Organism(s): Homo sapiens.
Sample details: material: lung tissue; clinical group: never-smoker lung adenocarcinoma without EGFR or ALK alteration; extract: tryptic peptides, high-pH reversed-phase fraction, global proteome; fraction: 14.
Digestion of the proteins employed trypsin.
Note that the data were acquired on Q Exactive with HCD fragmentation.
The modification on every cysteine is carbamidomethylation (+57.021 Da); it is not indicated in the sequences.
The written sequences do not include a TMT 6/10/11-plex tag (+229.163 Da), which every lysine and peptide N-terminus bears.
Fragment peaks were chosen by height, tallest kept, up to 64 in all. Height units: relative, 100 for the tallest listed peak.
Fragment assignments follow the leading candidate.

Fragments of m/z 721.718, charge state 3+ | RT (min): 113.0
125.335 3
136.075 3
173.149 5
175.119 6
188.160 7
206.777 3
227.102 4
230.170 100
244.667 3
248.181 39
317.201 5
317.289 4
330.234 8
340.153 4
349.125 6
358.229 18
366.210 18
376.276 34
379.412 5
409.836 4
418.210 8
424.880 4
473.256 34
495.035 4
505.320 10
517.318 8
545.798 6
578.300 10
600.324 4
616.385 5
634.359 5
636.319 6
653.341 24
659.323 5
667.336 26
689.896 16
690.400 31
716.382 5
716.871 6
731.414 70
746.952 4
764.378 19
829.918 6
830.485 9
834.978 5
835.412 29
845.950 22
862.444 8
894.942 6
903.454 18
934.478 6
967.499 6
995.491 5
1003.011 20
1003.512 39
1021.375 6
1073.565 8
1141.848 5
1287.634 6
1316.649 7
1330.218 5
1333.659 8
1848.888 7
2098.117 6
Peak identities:
y1 +K 376.276
y2 +E 505.320
y3 +E 634.359
y4 +P 731.414
y4++ 366.210
y5 +V 830.485
y7 +NE 1073.565
y12++ 845.950
y13++ +D 903.454
b1 +Q 358.229
b2 +D 473.256
b3 +Y 636.319
b4 +Q 764.378
b5 +A 835.412
b6 +V 934.478
b7++ +R 545.798
b9 +NE 1333.659
b9++ 667.336
b10++ +V 716.871
b12++ +PE 829.918
y13-NH3++ 894.942
b9-NH3 1316.649
a1 330.234
int PE 227.102
Y immonium 136.075
intact tag 230.170
Plausible peptides:
1. QDYQAVRNEVPEEK (99%)
Mods: only the fixed ones
Share of listed intensity explained: 59%
Backbone bonds with an ion: 12 of 13
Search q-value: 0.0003
Protein: Plasma membrane calcium-transporting ATPase 4 (ATP2B4, P23634)
Location: 548-561
Organism: Homo sapiens
Precursor neutral mass: 2162.132 Da
Order taken from the database: N8-E9